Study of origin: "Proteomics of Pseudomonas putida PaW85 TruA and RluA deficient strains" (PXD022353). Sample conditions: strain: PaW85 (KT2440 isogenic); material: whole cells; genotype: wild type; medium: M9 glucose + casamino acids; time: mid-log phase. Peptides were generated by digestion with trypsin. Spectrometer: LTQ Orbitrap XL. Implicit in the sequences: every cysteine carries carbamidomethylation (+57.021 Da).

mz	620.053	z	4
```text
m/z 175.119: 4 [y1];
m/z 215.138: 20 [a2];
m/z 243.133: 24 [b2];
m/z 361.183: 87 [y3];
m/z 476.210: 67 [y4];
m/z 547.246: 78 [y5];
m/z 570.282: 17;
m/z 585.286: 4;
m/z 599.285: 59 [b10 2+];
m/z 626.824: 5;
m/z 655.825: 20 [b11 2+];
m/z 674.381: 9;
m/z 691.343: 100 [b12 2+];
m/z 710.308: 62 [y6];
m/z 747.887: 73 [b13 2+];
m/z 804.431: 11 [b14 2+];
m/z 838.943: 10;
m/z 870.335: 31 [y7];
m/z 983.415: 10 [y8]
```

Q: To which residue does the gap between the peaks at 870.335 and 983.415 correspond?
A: The two peaks differ by 113.080; this matches leucine or isoleucine (L/I), residue mass 113.084.

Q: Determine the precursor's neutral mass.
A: Using (m/z − 1.00728) × 4, the mass is 2476.183 Da.

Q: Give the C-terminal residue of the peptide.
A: R (arginine).

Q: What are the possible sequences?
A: IEYDPNRTAHIALLCYADGER
Confidence: 99%
Not ruled out: none close

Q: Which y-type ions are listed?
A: y1, y3, y4, y5, y6, y7 and y8.

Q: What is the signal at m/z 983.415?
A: m/z 983.415, ion y8, the last 8 residues (LCYADGER), charge 1+.

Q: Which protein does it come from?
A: Large ribosomal subunit protein uL2 (rplB, Q88QN2), residues 82 to 102.